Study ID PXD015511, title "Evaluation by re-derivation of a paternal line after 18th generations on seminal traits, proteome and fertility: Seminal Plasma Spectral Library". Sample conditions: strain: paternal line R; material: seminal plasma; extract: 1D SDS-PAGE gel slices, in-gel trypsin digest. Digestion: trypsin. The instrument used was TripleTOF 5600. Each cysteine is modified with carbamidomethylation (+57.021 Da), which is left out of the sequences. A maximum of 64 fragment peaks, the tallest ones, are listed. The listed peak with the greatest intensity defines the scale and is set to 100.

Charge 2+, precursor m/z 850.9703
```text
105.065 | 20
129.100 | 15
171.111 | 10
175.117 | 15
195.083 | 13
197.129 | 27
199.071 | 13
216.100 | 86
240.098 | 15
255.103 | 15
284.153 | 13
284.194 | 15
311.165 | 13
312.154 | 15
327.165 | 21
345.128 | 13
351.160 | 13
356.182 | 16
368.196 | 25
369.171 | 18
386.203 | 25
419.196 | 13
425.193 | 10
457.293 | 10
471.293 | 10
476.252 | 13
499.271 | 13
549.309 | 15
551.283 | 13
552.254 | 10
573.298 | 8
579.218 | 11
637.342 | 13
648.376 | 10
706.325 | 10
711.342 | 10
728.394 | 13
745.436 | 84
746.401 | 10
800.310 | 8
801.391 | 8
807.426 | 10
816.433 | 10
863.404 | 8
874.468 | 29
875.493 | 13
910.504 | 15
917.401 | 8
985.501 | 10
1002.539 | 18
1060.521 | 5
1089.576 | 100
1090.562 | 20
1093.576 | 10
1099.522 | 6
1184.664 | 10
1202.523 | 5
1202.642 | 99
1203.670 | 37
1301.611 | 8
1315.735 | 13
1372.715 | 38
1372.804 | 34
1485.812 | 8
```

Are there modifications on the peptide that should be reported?
No reportable modification.

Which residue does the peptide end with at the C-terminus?
It is arginine (R).

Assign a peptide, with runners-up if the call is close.
SQIGIISQEPVLFNR (very high)

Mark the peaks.
171.111: IG internal, 175.117: y1, 197.129: PV internal, 199.071: b2-NH3, 216.100: b2, 284.194: IGI internal, 312.154: b3-NH3, 368.196: b4-H2O, 369.171: b4-NH3, 386.203: b4, 419.196: y3-NH3, 549.309: y4, 648.376: y5, 745.436: y6, 874.468: y7, 985.501: y8-NH3, 1002.539: y8, 1089.576: y9, 1184.664: y10-H2O, 1202.642: y10, 1315.735: y11

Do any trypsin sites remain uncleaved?
Count: 0.

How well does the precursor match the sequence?
Theoretical m/z 850.9701; mass error +0.2 ppm.

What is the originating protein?
ATP-binding cassette sub-family B member 5 (ABCB5, G1T050), residues 1092 to 1106.

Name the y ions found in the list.
y1, y4, y5, y6, y7, y8, y9, y10 and y11.